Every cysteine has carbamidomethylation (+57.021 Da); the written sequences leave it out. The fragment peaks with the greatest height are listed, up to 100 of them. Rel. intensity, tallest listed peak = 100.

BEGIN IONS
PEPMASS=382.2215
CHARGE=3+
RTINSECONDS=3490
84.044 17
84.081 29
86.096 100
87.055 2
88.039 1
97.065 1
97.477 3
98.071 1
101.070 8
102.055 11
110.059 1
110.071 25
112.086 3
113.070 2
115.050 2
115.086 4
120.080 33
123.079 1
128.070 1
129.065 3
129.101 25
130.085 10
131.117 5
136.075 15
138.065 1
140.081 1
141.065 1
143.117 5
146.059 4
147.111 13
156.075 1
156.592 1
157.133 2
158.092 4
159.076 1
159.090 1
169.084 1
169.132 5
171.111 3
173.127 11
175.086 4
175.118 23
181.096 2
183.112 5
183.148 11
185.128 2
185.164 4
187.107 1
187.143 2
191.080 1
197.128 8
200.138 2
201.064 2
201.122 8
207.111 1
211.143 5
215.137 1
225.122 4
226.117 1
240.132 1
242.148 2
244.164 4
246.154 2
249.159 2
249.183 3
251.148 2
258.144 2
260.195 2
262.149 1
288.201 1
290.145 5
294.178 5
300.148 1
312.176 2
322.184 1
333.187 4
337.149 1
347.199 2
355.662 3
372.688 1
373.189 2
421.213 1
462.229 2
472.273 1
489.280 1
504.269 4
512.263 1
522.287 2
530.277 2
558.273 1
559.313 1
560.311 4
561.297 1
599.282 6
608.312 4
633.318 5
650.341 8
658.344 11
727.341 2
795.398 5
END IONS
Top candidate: LMREQNILK
Confidence in the match: 0.45
Alternative assignments: TVVTEAGNLLK [0.15]
Observed mass: 1143.643 Da
Labelled peaks (top candidate): 86.096 [imm L/I], 84.081 [imm K-NH3], 129.101 [y1-H2O], 84.044 [imm E-H2O], 147.111 [y1], 102.055 [imm E], 658.344 [b5], 130.085 [y1-NH3], 201.122 [b3^2], 101.070 [imm Q], 244.164 [y4^2], 112.086 [imm R-NH3], 260.195 [y2], 187.143 [y3^2], 530.277 [b4], 87.055 [imm N], 512.263 [b4-H2O]

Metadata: Origin (species): Mus musculus. Recorded for this sample: treatment: proximity labeling with Lamp1 bait. The proteins were cleaved with trypsin. The mass spectrometer used was Q Exactive, with HCD as the fragmentation method.